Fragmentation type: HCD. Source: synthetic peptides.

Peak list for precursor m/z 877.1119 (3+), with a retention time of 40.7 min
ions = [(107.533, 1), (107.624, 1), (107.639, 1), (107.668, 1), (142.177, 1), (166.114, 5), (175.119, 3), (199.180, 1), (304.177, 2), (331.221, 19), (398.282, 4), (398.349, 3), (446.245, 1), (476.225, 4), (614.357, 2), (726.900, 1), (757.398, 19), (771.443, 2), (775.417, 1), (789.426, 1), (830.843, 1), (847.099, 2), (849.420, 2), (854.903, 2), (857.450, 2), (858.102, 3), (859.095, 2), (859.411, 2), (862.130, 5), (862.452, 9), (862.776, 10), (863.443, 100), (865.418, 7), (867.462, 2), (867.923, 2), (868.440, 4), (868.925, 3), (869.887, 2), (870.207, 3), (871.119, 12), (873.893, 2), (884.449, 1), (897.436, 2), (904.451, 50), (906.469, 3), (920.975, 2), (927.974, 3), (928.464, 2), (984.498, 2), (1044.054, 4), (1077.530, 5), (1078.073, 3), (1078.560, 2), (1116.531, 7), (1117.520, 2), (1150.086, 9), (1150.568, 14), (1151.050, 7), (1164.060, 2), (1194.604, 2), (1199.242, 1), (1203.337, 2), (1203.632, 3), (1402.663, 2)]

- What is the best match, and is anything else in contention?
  {"FRGDVTLDPDTANPELILSEDRR": "firm"}

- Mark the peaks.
  y2^2+ = 166.114, y1 = 175.119, b2 = 304.177, y2 = 331.221, y3 = 446.245, b4 = 476.225, y13^2+ = 757.398, y6 = 775.417, b7 = 789.426, y15^2+ = 863.443, prec-H2O^3+ = 871.119, b8 = 904.451, b17^2+ = 927.974, b18^2+ = 984.498, b10 = 1116.531, b13 = 1402.663

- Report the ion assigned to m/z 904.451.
  What appears at m/z 904.451 is b8, namely the first 8 residues (FRGDVTLD), charge 1+.

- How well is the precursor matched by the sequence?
  Compared with the calculated m/z (877.1121), the error amounts to -0.2 ppm.